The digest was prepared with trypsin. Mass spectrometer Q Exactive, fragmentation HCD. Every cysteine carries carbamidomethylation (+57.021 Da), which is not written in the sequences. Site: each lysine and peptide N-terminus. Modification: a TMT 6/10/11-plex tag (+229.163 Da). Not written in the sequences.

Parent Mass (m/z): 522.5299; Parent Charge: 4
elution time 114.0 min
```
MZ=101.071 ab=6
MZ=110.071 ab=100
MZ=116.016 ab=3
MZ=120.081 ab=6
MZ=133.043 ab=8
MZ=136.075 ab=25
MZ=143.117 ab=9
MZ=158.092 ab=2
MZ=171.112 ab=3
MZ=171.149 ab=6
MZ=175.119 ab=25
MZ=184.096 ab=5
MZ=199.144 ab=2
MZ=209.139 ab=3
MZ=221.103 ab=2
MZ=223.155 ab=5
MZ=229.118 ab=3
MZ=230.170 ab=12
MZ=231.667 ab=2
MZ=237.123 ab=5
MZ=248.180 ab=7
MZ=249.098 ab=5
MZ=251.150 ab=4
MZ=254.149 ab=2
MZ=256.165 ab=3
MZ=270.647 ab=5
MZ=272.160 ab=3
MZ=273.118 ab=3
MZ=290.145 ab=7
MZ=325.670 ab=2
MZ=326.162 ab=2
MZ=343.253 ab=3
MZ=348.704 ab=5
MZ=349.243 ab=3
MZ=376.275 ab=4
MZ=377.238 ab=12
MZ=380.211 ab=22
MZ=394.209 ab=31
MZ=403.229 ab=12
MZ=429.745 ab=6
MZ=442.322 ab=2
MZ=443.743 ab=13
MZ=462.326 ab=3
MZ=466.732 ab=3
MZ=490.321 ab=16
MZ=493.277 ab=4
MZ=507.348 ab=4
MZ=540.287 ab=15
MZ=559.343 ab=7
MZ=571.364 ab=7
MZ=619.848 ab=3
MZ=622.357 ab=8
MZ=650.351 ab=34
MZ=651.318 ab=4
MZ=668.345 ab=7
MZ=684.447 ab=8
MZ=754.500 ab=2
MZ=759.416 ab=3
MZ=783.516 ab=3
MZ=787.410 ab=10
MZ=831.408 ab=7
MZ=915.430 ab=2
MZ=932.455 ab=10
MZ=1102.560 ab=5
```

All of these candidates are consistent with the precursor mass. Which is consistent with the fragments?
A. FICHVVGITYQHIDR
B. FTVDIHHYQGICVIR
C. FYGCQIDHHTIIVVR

Selected: A, FICHVVGITYQHIDR. b and y ions matched: 17 for A, 3 for B and 2 for C.

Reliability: 99%
Fragment assignments: 101.071: Q immonium; 110.071: H immonium; 120.081: F immonium; 133.043: C(cam) immonium; 136.075: Y immonium; 143.117: internal-GI-CO; 158.092: y1-NH3; 171.112: internal-GI; 171.149: internal-VV-CO; 175.119: y1; 199.144: internal-VV; 223.155: internal-HI-CO; 229.118: internal-ID; 230.170: intact tag; 251.150: internal-HI; 254.149: internal-GIT-H2O; 256.165: internal-VVG; 270.647: y4++; 272.160: internal-GIT; 273.118: y2-NH3; 290.145: y2; 325.670: y5-H2O++; 326.162: y5-NH3++; 349.243: a1; 377.238: b1; 394.209: b4++; 403.229: y3; 443.743: b5++; 462.326: a2; 466.732: y7++; 490.321: b2; 493.277: b6++; 540.287: y4; 619.848: b9-H2O++; 622.357: a3; 650.351: b3; 651.318: y5-NH3; 668.345: y5; 759.416: a4; 787.410: b4; 831.408: y6; 915.430: y7-NH3; 932.455: y7; 1102.560: y9